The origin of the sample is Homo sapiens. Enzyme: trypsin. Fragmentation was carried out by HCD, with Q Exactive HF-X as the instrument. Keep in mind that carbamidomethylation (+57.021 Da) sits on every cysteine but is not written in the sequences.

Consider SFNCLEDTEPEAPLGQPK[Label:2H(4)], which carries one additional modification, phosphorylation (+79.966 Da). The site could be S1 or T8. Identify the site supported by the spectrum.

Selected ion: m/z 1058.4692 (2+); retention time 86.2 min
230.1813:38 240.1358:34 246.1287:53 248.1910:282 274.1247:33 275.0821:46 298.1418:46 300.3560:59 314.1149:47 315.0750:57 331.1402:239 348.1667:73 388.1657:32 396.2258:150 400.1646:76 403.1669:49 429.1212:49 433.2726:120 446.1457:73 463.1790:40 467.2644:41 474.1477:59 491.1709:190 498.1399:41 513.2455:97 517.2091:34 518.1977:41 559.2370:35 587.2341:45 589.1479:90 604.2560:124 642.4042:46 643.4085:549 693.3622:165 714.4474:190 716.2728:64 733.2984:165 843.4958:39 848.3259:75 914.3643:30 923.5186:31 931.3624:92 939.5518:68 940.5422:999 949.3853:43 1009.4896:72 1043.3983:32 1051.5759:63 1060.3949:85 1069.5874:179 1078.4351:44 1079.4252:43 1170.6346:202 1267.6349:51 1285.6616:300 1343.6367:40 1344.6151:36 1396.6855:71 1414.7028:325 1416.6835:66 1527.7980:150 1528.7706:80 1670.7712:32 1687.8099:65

Assigned site S1: S[Phospho]FNCLEDTEPEAPLGQPK[Label:2H(4)]. The modification must be on S1, not on T8, to fit y(11) at 1170.6346, y(12) at 1285.6616 and y(13) at 1414.7028.

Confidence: 99%
Fragment assignments: 230.18 y(2)-18, 246.13 int. CL-28, 248.19 y(2), 274.12 int. CL, 275.08 int. NC, 298.14 int. PEA, 315.08 b(2), 331.14 b(3)-98, 388.17 int. NCL, 396.23 int. PLGQ, 403.17 int. CLE, 429.12 b(3), 433.27 y(4), 491.17 b(4)-98, 517.21 int. NCLE, 589.15 b(4), 604.26 b(5)-98, 643.41 y(6), 714.45 y(7), 733.30 b(6)-98, 843.50 y(8), 848.33 b(7)-98, 923.52 y(9)-17, 940.54 y(9), 1009.49 precursor-98(2+), 1051.58 y(10)-18, 1069.59 y(10), 1170.63 y(11), 1285.66 y(12), 1396.69 y(13)-18, 1414.70 y(13), 1527.80 y(14), 1687.81 y(15)